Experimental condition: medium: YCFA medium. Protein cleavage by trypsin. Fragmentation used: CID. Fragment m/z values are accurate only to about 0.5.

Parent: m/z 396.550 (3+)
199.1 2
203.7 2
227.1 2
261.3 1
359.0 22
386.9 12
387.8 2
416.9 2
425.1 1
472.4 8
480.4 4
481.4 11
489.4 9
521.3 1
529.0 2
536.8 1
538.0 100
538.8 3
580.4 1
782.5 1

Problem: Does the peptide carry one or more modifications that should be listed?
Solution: No, there is none to report.

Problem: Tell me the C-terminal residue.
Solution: K, lysine.

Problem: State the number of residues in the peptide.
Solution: 10 amino acid residues.

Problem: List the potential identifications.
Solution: IPEVVEDMKK - 99%

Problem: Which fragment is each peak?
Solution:
  203.7 y3++
  359.0 y9+++
  480.4 y8-H2O++
  489.4 y8++
  538.0 y9++
  782.5 b7+

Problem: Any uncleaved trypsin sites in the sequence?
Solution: 1, C-terminal to K9.

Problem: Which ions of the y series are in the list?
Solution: y3, y8 and y9.